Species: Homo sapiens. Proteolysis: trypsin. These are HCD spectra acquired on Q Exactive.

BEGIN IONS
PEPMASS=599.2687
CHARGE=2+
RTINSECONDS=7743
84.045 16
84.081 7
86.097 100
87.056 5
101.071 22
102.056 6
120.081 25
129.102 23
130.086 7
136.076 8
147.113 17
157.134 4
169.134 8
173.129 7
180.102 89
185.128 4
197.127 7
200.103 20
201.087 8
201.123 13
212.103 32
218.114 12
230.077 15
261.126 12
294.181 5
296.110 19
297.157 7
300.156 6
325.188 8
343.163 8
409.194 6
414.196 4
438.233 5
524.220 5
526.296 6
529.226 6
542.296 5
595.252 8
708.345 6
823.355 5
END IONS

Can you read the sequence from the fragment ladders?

Converting the precursor at m/z 599.2687 (2+) to neutral mass gives 1196.523 Da.

y fragments, read from the C-terminus, starting with one water and one proton (19.018):
y1 147.113: +128.095 = K
y2 296.110: +148.997 = C(+45.99)
y3 409.194: +113.084 = L/I
y4 524.220: +115.026 = D
y5 595.252: +71.032 = A
y6 708.345: +113.093 = L/I
From the last y ion up to MH+: 489.19 = unidentified residues

So far the sequence reads [489.19 Da]LADLC[+45.9877]K, with masses in place of the unread parts. L stands for leucine or isoleucine, which have the same mass.

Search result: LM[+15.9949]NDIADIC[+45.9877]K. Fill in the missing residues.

LM[+15.9949]ND accounts for the 489.19 gap (calc. 489.189).
The whole peptide comes to 1196.524 Da, against 1196.523 measured.

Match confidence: 0.99
Peak assignments:
  84.081 K-NH3 immonium
  86.097 L/I immonium
  87.056 N immonium
  129.102 y1-H2O
  130.086 y1-NH3
  147.113 y1
  197.127 b2-CH4SO
  261.126 b2
  296.110 y2
  300.156 int DIA
  343.163 int NDI
  409.194 y3
  414.196 int NDIA
  524.220 y4
  595.252 y5
  708.345 y6